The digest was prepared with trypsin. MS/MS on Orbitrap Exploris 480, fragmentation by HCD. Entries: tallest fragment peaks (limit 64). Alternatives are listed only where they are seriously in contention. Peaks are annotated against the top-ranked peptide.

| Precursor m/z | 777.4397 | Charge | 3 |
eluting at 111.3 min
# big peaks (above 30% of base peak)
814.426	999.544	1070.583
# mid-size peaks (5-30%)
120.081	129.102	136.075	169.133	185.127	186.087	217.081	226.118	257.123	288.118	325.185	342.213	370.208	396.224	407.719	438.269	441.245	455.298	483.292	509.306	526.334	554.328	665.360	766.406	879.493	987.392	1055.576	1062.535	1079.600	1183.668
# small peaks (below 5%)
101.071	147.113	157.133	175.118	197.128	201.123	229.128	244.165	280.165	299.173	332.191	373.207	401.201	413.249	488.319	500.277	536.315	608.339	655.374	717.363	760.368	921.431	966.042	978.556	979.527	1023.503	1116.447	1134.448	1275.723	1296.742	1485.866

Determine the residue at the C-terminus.
K = lysine.

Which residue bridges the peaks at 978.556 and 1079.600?
The step is 101.044; threonine (T) has residue mass 101.048 and matches it.

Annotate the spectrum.
- y1, 147.113
- y4, 332.191
- y6, 608.339
- y7, 665.360
- y8, 766.406
- y9, 879.493
- y10, 978.556
- y11, 1079.600
- y13, 1275.723
- y15, 1485.866
- b2, 217.081
- b3, 288.118
- b4, 401.201
- b10, 1055.576
- y1-H2O, 129.102
- a4, 373.207
- internal LGAG, 299.173
- immonium Q, 101.071
- immonium Y, 136.075

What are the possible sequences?
TDAISTQKPIPVTVLTGYLGAGK
How sure: secure, 99%
Probable second peptide in the scan: GGAALLAPEAVDVLTR, charge 2, m/z 776.94; its peaks: y1 175.118, b3 186.087, b4 257.123, b5 370.208, b6 483.292, y4 488.319, b7 554.328, y9 999.544, y10 1070.583, y11 1183.668, y12 1296.742